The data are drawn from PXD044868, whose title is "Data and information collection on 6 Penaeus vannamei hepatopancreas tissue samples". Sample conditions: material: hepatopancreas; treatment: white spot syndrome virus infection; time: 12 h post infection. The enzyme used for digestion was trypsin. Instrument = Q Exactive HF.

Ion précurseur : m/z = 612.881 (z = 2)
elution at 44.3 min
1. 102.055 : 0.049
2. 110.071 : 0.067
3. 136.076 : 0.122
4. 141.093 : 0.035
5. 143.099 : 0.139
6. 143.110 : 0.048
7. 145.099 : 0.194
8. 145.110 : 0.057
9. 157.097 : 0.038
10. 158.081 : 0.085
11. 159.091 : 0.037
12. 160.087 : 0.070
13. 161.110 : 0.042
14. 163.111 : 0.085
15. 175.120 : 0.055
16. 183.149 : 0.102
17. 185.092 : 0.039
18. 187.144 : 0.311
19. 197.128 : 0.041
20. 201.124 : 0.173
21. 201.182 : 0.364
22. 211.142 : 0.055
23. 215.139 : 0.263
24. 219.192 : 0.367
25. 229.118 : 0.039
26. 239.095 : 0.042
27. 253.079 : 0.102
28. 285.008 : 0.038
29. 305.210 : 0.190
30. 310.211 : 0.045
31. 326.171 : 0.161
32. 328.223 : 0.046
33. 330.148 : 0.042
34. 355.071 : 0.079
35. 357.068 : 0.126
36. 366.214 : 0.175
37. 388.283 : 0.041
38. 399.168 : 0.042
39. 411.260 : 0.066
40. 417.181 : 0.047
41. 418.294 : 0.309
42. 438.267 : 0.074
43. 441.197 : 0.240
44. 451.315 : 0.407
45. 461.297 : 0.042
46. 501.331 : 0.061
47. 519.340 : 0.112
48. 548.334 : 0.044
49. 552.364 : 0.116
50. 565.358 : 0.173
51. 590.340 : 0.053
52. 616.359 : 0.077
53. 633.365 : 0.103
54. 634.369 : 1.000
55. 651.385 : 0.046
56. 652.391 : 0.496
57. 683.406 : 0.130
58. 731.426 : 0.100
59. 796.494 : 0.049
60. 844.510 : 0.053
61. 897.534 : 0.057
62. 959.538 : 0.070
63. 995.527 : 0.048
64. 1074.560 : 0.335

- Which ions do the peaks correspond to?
  451.315 is y1; 552.364 is y2; 683.406 is y3; 796.494 is y4; 897.534 is y5; 215.139 is b2; 328.223 is b3; 197.128 is b2-H2O; 310.211 is b3-H2O; 411.260 is b4-H2O; 187.144 is a2; 305.210 is tag ion

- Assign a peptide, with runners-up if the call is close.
  TILTLMTK[+304.2054] (0.99)

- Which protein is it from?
  ATP citrate synthase (C7M84_016871, A0A3R7PAD7), residues 229 to 236.

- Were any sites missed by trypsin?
  The peptide contains none.